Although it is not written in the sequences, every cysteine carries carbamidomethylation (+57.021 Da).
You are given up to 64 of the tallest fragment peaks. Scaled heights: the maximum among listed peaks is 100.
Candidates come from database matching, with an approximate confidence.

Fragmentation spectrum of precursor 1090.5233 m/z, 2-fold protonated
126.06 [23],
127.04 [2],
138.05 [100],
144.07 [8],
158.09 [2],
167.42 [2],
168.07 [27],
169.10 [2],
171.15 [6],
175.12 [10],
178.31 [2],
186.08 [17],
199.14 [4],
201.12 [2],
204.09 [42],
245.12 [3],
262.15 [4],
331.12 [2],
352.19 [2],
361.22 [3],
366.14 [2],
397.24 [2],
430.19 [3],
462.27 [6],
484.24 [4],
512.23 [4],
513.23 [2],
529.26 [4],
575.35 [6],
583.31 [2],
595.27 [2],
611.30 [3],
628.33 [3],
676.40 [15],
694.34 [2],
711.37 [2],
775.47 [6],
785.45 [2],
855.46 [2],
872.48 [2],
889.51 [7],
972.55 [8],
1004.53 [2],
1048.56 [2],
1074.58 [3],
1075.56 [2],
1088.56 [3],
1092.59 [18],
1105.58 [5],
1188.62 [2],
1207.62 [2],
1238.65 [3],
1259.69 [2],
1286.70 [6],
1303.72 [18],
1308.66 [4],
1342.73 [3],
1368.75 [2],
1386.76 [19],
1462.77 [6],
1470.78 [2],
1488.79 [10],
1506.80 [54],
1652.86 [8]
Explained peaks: 175.12 y1, 262.15 y2, 361.22 y3, 462.27 y4, 575.35 y5, 676.40 y6, 775.47 y7, 889.51 y8, 1004.53 y9, 1105.58 y10, 199.14 b2, 529.26 b5, 628.33 b6, 158.09 y1-NH3, 245.12 y2-NH3, 872.48 y8-NH3, 1088.56 y10-NH3, 512.23 b5-NH3, 611.30 b6-NH3, 711.37 b7-H2O, 171.15 a2, 138.05 HexNAc fragment, 144.07 HexNAc fragment, 168.07 HexNAc-2H2O, 186.08 HexNAc-H2O, 204.09 HexNAc, 366.14 HexHexNAc, 1303.72 Y0, 1506.80 Y1, 1652.86 Y1+Fuc, 201.12 int. VT, 331.12 int. TDN, 430.19 int. VTDN
Matches:
- VVTDN[Glycan:HexNAc2Hex2Fuc1]VTLTVSR | 90%
Molecular formula: C89H154N18O44
Calculated mass: 2179.0366 Da
Error: -2.1 ppm
Cleavages seen: 10 of 11
Protein: Basement membrane-specific heparan sulfate proteoglycan core protein (O3P69_003490, A0AAW0UMJ9)
Precursor neutral mass: 2179.032 Da
Residues whose order the peaks leave open: none

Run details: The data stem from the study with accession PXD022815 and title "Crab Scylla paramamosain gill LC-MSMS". Organism of origin: Scylla paramamosain. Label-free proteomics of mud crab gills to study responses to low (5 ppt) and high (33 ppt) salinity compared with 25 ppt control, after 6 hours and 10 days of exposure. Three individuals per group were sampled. The protease here was trypsin. Instrument and fragmentation method: Orbitrap Fusion Lumos, HCD.